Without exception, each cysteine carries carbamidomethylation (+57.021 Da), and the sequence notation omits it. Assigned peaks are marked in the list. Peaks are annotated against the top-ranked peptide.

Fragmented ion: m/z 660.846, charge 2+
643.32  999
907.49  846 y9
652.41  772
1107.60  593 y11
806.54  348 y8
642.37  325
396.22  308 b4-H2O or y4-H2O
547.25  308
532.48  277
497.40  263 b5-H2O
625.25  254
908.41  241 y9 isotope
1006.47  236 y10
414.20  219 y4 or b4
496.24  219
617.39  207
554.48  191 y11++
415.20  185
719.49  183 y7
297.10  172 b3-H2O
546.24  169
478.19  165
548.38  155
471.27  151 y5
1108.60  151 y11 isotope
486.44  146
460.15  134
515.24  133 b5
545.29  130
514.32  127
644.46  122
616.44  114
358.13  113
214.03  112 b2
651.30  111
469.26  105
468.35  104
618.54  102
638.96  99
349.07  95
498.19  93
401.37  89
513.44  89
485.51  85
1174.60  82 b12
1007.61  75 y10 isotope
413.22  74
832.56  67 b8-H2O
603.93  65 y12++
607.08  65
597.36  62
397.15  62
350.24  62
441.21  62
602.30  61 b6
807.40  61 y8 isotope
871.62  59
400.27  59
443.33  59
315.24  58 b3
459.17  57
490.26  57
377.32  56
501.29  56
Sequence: NVTVTSTM(+15.99)GPGIK
Match probability: 95%
Modifications: oxidation on M8
Elemental formula: C55H97N15O20S
Cleavages seen: 8 of 12
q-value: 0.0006
Protein: Large ribosomal subunit protein uL1 (rplA, A0A7W0C0G8)
Protein positions: 211-223
Protein's organism: Thermaerobacillus caldiproteolyticus

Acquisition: Organism: Thermaerobacillus caldiproteolyticus. Sample conditions: strain: 1A02591; material: culture supernatant (secretome); medium: casein medium (0.3% casein, 0.2% yeast extract, artificial seawater, pH 7.5); time: 12 h growth at 55°C; extract: TCA/acetone precipitated proteins, trypsin digest; genome: JAEILW000000000. Digestion enzyme: trypsin. Tandem mass spectra were obtained on LTQ Orbitrap Elite by means of CID fragmentation. Fragment masses are of low resolution, good to about 0.5 m/z.